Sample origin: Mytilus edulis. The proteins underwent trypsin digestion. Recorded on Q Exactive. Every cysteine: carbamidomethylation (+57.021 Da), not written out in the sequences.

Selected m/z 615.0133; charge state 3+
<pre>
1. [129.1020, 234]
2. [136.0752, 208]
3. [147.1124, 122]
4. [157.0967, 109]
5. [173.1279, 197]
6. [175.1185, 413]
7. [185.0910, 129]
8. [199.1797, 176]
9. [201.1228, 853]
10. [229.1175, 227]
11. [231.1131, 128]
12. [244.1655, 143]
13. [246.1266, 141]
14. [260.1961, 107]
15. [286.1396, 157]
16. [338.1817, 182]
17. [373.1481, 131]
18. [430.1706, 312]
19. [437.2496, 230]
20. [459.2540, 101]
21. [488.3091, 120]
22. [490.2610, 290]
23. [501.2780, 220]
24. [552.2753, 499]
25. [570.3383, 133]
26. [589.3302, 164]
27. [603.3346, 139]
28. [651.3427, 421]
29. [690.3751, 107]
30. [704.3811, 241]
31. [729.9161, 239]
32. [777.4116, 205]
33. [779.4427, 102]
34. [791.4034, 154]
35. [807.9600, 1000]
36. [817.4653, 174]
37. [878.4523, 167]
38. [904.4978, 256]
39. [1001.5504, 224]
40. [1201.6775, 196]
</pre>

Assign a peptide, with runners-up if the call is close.
DLGVTRPLLTSTVTVDR
P(correct): 0.99

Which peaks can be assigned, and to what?
175.12 y1 | 490.26 y4 | 589.33 y5 | 690.38 y6 | 777.41 y7 | 878.45 y8 | 1201.68 y11 | 729.92 y13++ | 779.44 y14++ | 807.96 y15++ | 229.12 b2 | 286.14 b3 | 201.12 a2 | 129.10 int GV-CO | 157.10 int GV

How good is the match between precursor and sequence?
From the calculated m/z, 615.0143, an error of -1.6 ppm follows.

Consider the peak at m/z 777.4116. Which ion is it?
The ion at m/z 777.4116 is y7, corresponding to the last 7 residues (STVTVDR), charge 1+.

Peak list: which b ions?
b2 and b3.

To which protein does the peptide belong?
Exocyst complex component Sec8 (MEDL_23545, A0A8S3RMI5), residues 69 to 85.